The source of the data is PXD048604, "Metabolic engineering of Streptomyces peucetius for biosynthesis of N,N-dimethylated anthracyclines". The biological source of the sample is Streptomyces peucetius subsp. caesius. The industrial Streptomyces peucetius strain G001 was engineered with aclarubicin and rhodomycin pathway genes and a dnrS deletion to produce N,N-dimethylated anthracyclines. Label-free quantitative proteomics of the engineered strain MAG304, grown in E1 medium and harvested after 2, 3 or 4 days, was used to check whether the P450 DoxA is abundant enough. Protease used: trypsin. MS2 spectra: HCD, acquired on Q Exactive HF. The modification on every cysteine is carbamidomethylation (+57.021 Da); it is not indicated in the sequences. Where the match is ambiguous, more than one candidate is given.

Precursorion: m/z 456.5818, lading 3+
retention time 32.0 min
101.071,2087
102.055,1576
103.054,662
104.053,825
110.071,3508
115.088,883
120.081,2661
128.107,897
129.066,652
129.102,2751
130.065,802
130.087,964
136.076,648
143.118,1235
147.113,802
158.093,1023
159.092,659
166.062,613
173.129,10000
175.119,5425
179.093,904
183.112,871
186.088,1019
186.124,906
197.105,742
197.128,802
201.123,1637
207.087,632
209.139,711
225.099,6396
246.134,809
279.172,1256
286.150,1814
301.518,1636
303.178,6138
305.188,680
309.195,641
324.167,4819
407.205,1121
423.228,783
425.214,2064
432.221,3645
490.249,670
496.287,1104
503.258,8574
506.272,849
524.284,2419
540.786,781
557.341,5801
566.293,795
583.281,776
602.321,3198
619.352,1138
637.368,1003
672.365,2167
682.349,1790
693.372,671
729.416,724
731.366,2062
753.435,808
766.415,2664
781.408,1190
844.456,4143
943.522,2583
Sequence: TVSHVLEVAEQR
Probability correct: 99%
Mods: none
Calculated monoisotopic mass: 1366.7205 Da
Bond coverage: 9 of 11
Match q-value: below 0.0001
Measured neutral mass: 1366.724 Da
Order not fixed by the main ion series: T1-V2, S3-H4
Identified fragments: Imm-Q (101.071), Imm-E (102.055), Imm-H (110.071), y1-NH3 (158.093), a2 (173.129), y1 (175.119), b2-H2O (183.112), int SH-CO (197.105), b2 (201.123), int SH-H2O (207.087), int SH (225.099), y2-NH3 (286.150), y2 (303.178), int VSH (324.167), b4-H2O (407.205), b4 (425.214), y3 (432.221), a5 (496.287), y4 (503.258), b5-H2O (506.272), b5 (524.284), y5 (602.321), b6-H2O (619.352), b6 (637.368), y6 (731.366), b7 (766.415), y7 (844.456), y8 (943.522)